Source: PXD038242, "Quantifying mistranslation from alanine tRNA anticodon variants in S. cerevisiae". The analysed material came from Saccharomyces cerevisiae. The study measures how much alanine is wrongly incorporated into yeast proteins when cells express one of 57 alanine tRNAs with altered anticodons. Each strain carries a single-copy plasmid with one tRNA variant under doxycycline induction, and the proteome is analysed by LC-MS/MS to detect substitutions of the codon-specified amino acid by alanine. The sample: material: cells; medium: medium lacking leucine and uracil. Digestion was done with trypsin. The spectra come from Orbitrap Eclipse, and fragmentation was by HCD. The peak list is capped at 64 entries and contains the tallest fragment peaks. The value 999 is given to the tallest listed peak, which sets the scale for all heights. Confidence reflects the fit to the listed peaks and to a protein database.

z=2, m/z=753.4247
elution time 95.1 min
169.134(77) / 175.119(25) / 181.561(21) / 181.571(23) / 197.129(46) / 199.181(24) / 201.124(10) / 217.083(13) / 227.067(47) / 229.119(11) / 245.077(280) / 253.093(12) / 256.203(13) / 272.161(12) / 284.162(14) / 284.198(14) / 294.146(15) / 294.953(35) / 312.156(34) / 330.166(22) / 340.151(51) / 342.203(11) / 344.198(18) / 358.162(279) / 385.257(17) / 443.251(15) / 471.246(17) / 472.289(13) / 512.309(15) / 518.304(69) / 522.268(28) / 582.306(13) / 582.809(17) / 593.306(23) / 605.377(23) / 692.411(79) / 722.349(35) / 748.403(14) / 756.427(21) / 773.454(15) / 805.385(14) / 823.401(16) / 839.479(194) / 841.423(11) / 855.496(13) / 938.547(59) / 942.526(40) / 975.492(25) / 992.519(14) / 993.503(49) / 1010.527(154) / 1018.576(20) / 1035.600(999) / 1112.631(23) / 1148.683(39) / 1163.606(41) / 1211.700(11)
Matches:
* EDLLPVFSFK[+42.0106]LR - 0.99
Molecular formula: C72H112N16O19 | Monoisotopic mass: 1504.8290 Da | Backbone bonds with an ion: 8 of 11 | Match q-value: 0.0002 | Protein match: Threonine dehydratase, mitochondrial (ILV1, P00927) | Protein positions: 100-111 | Taxon: Saccharomyces cerevisiae | Residues the ladder does not order: E1-D2, F9-L11
Peaks accounted for: 1035.600: y8 | 245.077: b2 | 358.162: b3 | 839.479: y6 | 692.411: y5 | 169.134: internal-PV-CO | 518.304: y8(2+) | 938.547: y7 | 340.151: b3-H2O | 227.067: b2-H2O | 197.129: internal-PV | 1148.683: y9 | 175.119: y1 | 605.377: y4 | 330.166: a3 | 1018.576: y8-NH3 | 344.198: internal-PVF | 471.246: b4 | 443.251: a4 | 284.198: internal-K[+42.0106]L | 748.403: internal-PVFSFK[+42.0106] | 217.083: a2 | 256.203: internal-K[+42.0106]L-CO | 342.203: internal-DLL | 229.119: internal-DL | 201.124: internal-DL-CO